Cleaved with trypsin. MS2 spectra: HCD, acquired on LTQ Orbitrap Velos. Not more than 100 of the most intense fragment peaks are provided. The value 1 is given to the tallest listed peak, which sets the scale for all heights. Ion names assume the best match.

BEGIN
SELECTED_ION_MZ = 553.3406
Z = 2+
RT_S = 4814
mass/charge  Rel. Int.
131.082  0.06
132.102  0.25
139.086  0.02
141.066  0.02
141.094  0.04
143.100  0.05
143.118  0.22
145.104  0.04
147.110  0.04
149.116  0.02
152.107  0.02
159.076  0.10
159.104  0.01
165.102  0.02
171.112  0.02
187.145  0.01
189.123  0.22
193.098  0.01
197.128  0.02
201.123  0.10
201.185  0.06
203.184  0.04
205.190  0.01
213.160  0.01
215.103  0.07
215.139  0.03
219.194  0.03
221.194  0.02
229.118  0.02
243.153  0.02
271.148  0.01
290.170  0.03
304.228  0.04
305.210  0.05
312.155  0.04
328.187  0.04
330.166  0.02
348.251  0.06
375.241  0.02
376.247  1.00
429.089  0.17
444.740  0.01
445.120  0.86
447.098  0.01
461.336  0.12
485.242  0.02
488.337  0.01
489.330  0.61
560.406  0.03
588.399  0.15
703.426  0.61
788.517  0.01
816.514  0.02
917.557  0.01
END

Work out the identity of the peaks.
131.08: int(TG-CO), 132.10: y1, 141.07: int(TG-H2O), 159.08: int(TG), 171.11: y2-H2O, 187.15: int(LT-CO), 189.12: y2, 197.13: int(LT-H2O), 201.12: int(DL-CO), 213.16: int(IV), 215.10: int(VD), 215.14: int(LT), 229.12: int(DL), 290.17: y3, 305.21: tag ion, 312.16: int(DLT-H2O), 328.19: int(IVD), 330.17: int(DLT), 348.25: a1, 376.25: b1, 461.34: a2, 489.33: b2, 560.41: a3, 588.40: b3, 703.43: b4, 788.52: a5, 816.51: b5, 917.56: b6

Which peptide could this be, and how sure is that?
[iTRAQ8plex]-AIVDLTGL (confidence 99%)